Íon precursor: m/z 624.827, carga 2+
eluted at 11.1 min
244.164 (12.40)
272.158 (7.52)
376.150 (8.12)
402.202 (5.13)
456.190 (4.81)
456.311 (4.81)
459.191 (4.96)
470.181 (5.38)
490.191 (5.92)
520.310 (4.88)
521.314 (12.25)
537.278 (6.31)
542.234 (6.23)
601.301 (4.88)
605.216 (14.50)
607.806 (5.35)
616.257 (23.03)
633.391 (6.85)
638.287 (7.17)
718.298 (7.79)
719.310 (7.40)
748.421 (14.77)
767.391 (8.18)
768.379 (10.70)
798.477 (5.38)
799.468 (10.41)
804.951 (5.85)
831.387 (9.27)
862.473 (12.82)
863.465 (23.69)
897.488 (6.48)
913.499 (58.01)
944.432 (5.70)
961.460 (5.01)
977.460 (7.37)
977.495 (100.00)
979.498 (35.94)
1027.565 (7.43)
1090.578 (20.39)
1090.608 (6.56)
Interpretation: [+57.0215]-TLDNDIM[+15.9949]LIK (85%)
Modifications: carbamidomethylation on the N-terminus and oxidation on M7 | Theoretical neutral mass: 1247.6431 Da | Measured neutral mass: 1247.639 Da
Fragment matches: 244.164 -> a_2, 272.158 -> b_2, 376.150 -> internal DIM[+15.9949], 490.191 -> internal NDIM[+15.9949], 520.310 -> y_4, 537.278 -> y_9-NH3++, 616.257 -> b_5, 633.391 -> y_5, 748.421 -> y_6, 862.473 -> y_7, 913.499 -> y_8-CH4SO, 977.495 -> y_8, 1090.578 -> y_9

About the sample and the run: Source organism: Mus musculus. Experimental condition: method: nanoLC-MS/MS, timsTOF Pro. Enzymatic digestion was performed using trypsin.